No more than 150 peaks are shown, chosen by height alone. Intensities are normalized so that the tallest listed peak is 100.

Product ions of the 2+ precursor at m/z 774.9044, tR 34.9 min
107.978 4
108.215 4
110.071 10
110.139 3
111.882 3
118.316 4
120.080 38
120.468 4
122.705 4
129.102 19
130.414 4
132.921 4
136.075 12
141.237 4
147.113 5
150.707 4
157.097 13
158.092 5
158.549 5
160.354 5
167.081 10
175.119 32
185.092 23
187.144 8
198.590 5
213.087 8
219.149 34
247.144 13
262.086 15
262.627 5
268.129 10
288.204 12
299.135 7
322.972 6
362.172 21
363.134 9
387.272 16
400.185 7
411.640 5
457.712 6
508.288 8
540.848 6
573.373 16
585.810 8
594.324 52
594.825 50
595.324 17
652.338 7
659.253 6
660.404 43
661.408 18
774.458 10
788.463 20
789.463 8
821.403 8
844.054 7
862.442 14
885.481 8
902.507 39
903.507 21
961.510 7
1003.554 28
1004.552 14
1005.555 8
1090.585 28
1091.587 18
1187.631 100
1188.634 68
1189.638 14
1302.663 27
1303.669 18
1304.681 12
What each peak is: 175.12 = y1 +R | 288.20 = y2 +I | 387.27 = y3 +V | 573.37 = y5 +SV | 660.40 = y6 +S | 788.46 = y7 +Q | 902.51 = y8 +N | 1003.55 = y9 +T | 1090.59 = y10 +S | 1187.63 = y11 +P | 594.32 = y11²⁺ | 1302.66 = y12 +D | 247.14 = b2 +VF | 362.17 = b3 +D | 158.09 = y1-NH3 | 885.48 = y8-NH3 | 585.81 = y11-NH3²⁺ | 219.15 = a2 | 157.10 = PS-CO internal | 167.08 = PS-H2O internal | 185.09 = PS internal | 213.09 = DP internal | 400.19 = PSTN internal | 120.08 = imm. F | 594.83 = y11²⁺ iso1 | 595.32 = y11²⁺ iso2 | 661.41 = y6 iso1 | 789.46 = y7 iso1 | 903.51 = y8 iso1 | 1004.55 = y9 iso1 | 1005.56 = y9 iso2 | 1091.59 = y10 iso1 | 1188.63 = y11 iso1 | 1189.64 = y11 iso2 | 1303.67 = y12 iso1 | 1304.68 = y12 iso2
Best candidate: VFDPSTNQSSVVIR
P(correct): 0.99
Mods: none
Mass error: -0.1 ppm
Measured neutral mass: 1547.794 Da
Cleavage: one end was not made by the enzyme

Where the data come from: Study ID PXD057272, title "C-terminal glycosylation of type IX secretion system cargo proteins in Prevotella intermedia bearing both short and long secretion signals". Derived from Prevotella intermedia ATCC 25611 = DSM 20706. Sample details: strain: ATCC 25611; medium: brain-heart infusion and tryptic soy broth with hemin, vitamin K and cysteine; time: 24 h growth. The sample was digested using trypsin. The mass spectrometer used for acquisition was Orbitrap Fusion Lumos.